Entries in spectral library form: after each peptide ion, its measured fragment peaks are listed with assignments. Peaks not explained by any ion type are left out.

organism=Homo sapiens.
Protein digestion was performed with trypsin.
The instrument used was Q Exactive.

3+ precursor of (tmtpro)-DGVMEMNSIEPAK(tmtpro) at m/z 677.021
	305.213 0.05 [cleaved tag]
	420.238 0.05 [b1]
	522.352 0.14 [y2]
	576.327 0.20 [b3]
	619.405 1.00 [y3]
	707.366 0.35 [b4]
	730.437 0.08 [y4-H2O]
	748.448 0.22 [y4]
	836.408 0.76 [b5]
	967.448 0.25 [b6]
	1150.508 0.27 [b8-H2O]
	1168.519 0.14 [b8]
How sure: very high, 99%

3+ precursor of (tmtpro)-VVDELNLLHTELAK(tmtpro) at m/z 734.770
	305.214 0.14 [cleaved tag]
	404.286 0.16 [b1]
	451.318 0.61 [y1]
	481.238 0.05 [LHTE internal]
	503.350 0.09 [b2]
	522.357 0.56 [y2]
	618.377 0.26 [b3]
	635.440 0.39 [y3]
	669.390 0.07 [b9++]
	747.419 0.52 [b4]
	764.482 0.51 [y4]
	860.502 0.24 [b5]
	865.528 1.00 [y5]
	974.545 0.74 [b6]
	1002.588 0.53 [y6]
	1087.631 0.68 [b7]
	1200.713 0.92 [b8]
How sure: very high, 99%